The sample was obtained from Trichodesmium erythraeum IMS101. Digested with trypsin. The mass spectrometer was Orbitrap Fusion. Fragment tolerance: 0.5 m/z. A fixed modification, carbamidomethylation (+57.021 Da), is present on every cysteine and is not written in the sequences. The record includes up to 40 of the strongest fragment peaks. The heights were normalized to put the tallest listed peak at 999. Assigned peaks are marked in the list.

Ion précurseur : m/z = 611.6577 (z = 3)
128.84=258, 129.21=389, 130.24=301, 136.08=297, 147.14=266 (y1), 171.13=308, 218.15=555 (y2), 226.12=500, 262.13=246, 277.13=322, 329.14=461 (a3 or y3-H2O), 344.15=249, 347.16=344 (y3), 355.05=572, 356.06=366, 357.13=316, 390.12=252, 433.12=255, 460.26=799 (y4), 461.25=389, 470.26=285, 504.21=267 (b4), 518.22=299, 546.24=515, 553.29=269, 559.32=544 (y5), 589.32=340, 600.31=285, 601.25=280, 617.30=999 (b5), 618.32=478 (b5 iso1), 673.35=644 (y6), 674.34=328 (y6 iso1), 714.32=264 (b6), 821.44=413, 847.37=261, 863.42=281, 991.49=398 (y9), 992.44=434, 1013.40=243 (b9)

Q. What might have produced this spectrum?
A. VKEM[+15.9949]LPQGNFNVLEAK
Conf.: very strong, 99%

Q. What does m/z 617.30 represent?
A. m/z 617.30 is labelled b5, which refers to the first 5 residues (VKEML), charge 1+.

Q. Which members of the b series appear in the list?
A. b4, b5, b6 and b9.

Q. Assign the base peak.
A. m/z: 617.30 | Ion: b5 | Description: the first 5 residues (VKEML), charge 1+